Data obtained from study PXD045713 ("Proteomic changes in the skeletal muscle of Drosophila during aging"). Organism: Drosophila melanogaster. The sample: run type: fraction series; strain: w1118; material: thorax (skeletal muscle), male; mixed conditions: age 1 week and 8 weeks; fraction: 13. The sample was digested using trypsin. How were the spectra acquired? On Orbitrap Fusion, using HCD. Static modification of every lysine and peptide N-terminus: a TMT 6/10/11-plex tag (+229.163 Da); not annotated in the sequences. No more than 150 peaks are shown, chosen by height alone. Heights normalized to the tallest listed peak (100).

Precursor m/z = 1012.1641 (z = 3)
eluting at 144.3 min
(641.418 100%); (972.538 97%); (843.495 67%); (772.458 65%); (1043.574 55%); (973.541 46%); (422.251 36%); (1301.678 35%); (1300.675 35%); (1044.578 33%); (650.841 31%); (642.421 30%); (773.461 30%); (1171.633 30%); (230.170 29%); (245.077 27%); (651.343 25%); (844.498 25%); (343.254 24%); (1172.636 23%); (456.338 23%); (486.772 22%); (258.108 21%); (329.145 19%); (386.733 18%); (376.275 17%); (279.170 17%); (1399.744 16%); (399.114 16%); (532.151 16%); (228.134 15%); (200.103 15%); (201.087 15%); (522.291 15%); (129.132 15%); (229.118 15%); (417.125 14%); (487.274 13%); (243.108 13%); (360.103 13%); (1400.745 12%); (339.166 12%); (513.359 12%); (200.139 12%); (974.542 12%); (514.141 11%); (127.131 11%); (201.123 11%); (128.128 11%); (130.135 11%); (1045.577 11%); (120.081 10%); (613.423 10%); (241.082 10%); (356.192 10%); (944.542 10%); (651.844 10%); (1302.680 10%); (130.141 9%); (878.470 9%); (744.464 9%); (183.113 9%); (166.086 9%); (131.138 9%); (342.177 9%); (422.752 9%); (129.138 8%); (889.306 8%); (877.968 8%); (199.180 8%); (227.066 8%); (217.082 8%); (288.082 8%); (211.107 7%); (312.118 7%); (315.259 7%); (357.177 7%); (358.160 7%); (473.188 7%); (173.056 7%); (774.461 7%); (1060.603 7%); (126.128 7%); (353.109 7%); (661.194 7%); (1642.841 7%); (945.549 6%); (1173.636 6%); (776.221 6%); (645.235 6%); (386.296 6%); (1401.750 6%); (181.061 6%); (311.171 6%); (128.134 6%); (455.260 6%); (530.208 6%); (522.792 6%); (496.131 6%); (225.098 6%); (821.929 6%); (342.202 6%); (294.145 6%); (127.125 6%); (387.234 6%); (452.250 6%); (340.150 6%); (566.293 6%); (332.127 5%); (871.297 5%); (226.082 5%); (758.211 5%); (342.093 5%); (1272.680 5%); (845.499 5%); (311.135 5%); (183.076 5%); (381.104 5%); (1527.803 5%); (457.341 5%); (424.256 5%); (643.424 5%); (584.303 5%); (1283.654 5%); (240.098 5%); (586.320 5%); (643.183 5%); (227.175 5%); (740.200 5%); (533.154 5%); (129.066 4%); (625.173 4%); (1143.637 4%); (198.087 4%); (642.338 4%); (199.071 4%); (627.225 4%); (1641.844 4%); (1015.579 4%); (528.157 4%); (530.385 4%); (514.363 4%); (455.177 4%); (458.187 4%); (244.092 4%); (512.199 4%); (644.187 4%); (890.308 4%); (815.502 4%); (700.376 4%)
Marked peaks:
166.086  y1+ +F
279.170  y2+ +L
343.254  b1+ +L
456.338  b2+ +L
513.359  b3+ +G
641.418  b4+ +Q
772.458  b5+ +M
843.495  b6+ +A
972.538  b7+ +E
1043.574  b8+ +A
1171.633  b9+ +Q
1300.675  b10+ +E
1399.744  b11+ +V
1527.803  b12+ +Q
1641.844  b13+ +N
1283.654  b10-NH3+
315.259  a1+
613.423  a4+
744.464  a5+
815.502  a6+
944.542  a7+
1015.579  a8+
1143.637  a9+
1272.680  a10+
173.056  DG internal
183.076  AE-H2O internal
199.180  IL-CO internal
200.103  AQ internal
200.139  VQ-CO internal
201.087  AE internal
201.123  EV-CO internal
211.107  EV-H2O internal
217.082  DE-CO internal
227.066  DE-H2O internal
227.175  IL internal
228.134  VQ internal
229.118  EV internal
240.098  QE-H2O internal
243.108  QN internal
245.077  DE internal
258.108  QE internal
288.082  DGD internal
311.135  EAQ-H2O internal
329.145  EAQ internal
332.127  MAE internal
339.166  QEV-H2O internal
340.150  LDE-H2O internal
342.093  DED-H2O internal
342.177  VQN internal
342.202  ILD internal
356.192  QNI internal
357.177  QEV internal
358.160  LDE internal
360.103  DED internal
417.125  DEDG internal
455.260  VQNI internal
458.187  EAQE internal
473.188  LDED internal
120.081  imm F
230.170  intact tag
126.128  reporter ion
127.125  reporter ion
127.131  reporter ion
128.128  reporter ion
128.134  reporter ion
129.132  reporter ion
129.138  reporter ion
130.135  reporter ion
130.141  reporter ion
131.138  reporter ion
457.341  b2+ 13C
514.363  b3+ 13C
642.421  b4+ 13C
643.424  b4+ 13C2
773.461  b5+ 13C
774.461  b5+ 13C2
844.498  b6+ 13C
845.499  b6+ 13C2
945.549  a7+ 13C
973.541  b7+ 13C
974.542  b7+ 13C2
1044.578  b8+ 13C
1045.577  b8+ 13C2
1172.636  b9+ 13C
1173.636  b9+ 13C2
1301.678  b10+ 13C
1302.680  b10+ 13C2
1400.745  b11+ 13C
1401.750  b11+ 13C2
1642.841  b13+ 13C
Call: LLGQMAEAQEVQNILDEDGDEDLLF [very high]
Mass error: +0.4 ppm
Intensity explained: 74%
Bonds covered: 15 of 24
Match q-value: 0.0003
Species: Drosophila melanogaster
Observed mass: 3033.470 Da
Order not fixed by the main ion series: I14-L23